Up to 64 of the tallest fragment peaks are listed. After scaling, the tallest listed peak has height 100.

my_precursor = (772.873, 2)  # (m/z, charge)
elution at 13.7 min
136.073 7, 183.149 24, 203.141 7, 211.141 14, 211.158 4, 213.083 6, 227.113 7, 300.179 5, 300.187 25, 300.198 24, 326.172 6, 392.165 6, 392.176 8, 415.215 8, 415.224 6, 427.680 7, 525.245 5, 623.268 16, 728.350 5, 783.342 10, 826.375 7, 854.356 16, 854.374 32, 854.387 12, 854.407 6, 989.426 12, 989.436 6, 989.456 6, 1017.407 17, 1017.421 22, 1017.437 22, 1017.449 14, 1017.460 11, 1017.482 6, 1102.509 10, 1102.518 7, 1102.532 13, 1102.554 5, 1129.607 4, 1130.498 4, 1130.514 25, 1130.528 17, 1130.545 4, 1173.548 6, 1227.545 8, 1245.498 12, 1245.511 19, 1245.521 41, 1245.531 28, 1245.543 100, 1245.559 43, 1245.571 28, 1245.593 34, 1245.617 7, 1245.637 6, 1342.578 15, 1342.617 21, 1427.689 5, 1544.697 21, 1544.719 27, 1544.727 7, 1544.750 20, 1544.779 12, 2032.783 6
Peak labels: 203.14 (y2 +IA) | 300.19 (y3 +P) | 415.22 (y4 +D) | 525.25 (b5) | 783.34 (b7 +EE) | 392.18 (b7 2+) | 854.37 (b8 +A) | 1017.44 (b9 +Y) | 1130.53 (b10 +I) | 1245.54 (b11 +D) | 623.27 (b11 2+) | 1342.62 (b12 +P) | 728.35 (b13 2+ +I) | 227.11 (b2-NH3) | 1227.55 (b11-H2O) | 826.38 (a8) | 989.44 (a9) | 1102.53 (a10) | 1544.73 (p) | 326.17 (int IDP) | 136.07 (imm. Y)
Call: SRHGSEEAYIDPIA - 99%
Molecular formula: C66H101N19O24
Theoretical neutral mass: 1543.7267 Da
Matched intensity: 36%
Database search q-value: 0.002
Protein: Linker for activation of T-cells family member 2 (LAT2, Q9GZY6)

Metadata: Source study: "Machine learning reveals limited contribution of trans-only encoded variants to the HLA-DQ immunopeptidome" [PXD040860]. The origin of the sample is Homo sapiens. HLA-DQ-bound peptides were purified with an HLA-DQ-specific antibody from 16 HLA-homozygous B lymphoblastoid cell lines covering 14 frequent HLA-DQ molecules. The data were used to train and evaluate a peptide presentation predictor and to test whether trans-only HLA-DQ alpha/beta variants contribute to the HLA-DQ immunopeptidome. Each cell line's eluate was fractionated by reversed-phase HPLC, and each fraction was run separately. Experimental condition: run type: fraction series; strain: IHW09084; material: HLA-homozygous B lymphoblastoid cells; medium: RPMI with 15% fetal bovine serum and sodium pyruvate; extract: HLA-DQ-bound peptides (SPVL3 antibody affinity eluate); fraction: RP-HPLC fraction 19. Data were acquired on peptides that had not been treated with a protease. The mass spectrometer was TripleTOF 5600.